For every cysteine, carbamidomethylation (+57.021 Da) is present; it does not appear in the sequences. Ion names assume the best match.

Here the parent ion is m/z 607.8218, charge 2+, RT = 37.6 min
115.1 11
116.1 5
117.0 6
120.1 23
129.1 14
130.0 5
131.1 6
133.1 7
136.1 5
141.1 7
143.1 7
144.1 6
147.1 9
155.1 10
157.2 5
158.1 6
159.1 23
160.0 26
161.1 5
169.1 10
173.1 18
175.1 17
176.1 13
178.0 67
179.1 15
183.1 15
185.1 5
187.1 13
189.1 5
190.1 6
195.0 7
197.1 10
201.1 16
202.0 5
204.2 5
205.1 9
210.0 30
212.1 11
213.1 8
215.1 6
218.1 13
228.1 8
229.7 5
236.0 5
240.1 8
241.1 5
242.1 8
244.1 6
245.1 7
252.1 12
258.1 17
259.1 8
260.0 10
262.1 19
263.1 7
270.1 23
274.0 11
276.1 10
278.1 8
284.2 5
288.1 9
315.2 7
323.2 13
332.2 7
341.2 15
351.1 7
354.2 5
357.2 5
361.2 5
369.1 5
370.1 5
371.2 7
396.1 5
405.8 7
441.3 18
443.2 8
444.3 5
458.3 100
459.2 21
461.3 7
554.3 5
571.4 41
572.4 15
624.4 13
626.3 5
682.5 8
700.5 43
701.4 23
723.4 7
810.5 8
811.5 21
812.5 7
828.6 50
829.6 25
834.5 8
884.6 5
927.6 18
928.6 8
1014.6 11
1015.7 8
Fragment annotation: 175.1 y1 | 262.1 y2 | 361.2 y3 | 458.3 y4 | 571.4 y5 | 700.5 y6 | 828.6 y7 | 927.6 y8 | 1014.6 y9 | 201.1 b2 | 288.1 b3 | 157.2 y1-18 | 158.1 y1-17 | 244.1 y2-18 | 245.1 y2-17 | 441.3 y4-17 | 682.5 y6-18 | 810.5 y7-18 | 183.1 b2-18 | 270.1 b3-18 | 369.1 b4-18 | 626.3 b6-18 | 173.1 a2 | 459.2 y4+i | 572.4 y5+i | 701.4 y6+i | 829.6 y7+i | 928.6 y8+i | 1015.7 y9+i
First choice: EASVQEIPVSR, probability 99%
PTMs: none
Chemical formula: C51H87N15O19
Calculated mass: 1213.6303 Da
Precursor mass error: -1.0 ppm
Explained intensity: 44%
Neutral mass: 1213.629 Da
Order not shown by the fragments: E1-A2

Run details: The proteins were cleaved with trypsin. The fragmentation method was HCD. Fragment m/z values are accurate only to about 0.5.